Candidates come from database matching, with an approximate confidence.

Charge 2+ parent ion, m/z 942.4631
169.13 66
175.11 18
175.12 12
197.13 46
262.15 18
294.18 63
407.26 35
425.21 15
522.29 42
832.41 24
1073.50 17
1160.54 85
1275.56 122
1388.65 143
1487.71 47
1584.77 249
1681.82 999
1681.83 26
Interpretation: TTPPVLDSD(-18.01)GSFFLYSR
Posterior probability: 0.60
Other candidates: TTPPVLDSDGS(-18.01)FFLYSR (confidence 0.25)
Too few site-determining ions to place the modification firmly.
Marked peaks for the leading candidate: 169.13 [internal-PV-28]; 175.11 [a2]; 175.12 [y1]; 197.13 [internal-PV]; 262.15 [y2]; 294.18 [internal-PPV]; 407.26 [internal-PPVL]; 425.21 [y3]; 522.29 [internal-PPVLD]; 832.41 [y15-18^2+]; 1073.50 [y9]; 1160.54 [y10]; 1275.56 [y11]; 1388.65 [y12]; 1487.71 [y13]; 1584.77 [y14]; 1681.82 [y15]

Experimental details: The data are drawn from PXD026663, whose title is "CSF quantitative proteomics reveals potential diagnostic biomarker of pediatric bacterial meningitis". The sample comes from Homo sapiens. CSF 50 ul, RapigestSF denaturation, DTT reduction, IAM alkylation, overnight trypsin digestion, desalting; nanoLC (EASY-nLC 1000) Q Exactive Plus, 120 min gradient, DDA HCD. Sample conditions: material: cerebrospinal fluid. Protease used: trypsin. Processing: isotope clusters collapsed and converted to charge 1; other peaks left as measured.